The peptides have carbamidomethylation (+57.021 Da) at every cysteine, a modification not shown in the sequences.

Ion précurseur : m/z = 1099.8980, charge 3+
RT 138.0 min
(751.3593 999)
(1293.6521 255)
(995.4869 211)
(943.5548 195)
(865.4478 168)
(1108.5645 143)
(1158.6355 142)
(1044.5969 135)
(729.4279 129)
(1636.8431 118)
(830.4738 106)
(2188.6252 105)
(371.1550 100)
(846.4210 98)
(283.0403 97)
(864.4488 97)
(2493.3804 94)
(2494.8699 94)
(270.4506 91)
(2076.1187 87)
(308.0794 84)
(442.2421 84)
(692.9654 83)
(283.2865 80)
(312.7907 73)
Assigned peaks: [(751.3593, "y7"), (864.4488, "y8 +I"), (995.4869, "y9 +M"), (1108.5645, "y10 +I"), (1293.6521, "y12 +GQ"), (729.4279, "b7"), (830.4738, "b8 +T"), (943.5548, "b9 +L"), (1044.5969, "b10 +T"), (1158.6355, "b11 +N"), (846.4210, "y8-H2O"), (371.1550, "int PTGD")]
Interpretation: RLASTTVTLTNENSFQQLGQIMIPTGDFSK (90%)
Monoisotopic mass: 3296.6711 Da; Error: +0.3 ppm; Intensity explained: 67%; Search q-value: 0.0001; Source protein: Complement C3-like (LOC115582874, A0A671YQN5); Position in protein: 70-99; Observed mass: 3296.672 Da; Residues the ladder does not order: R1-V7, E12-L18, G19-Q20, P24-K30

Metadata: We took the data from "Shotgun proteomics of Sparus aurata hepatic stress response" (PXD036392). The biological source of the sample is Sparus aurata. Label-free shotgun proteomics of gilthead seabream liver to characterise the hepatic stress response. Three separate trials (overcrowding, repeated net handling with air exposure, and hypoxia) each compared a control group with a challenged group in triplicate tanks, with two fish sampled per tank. Protein digestion was performed with trypsin. The spectra were recorded on Q Exactive.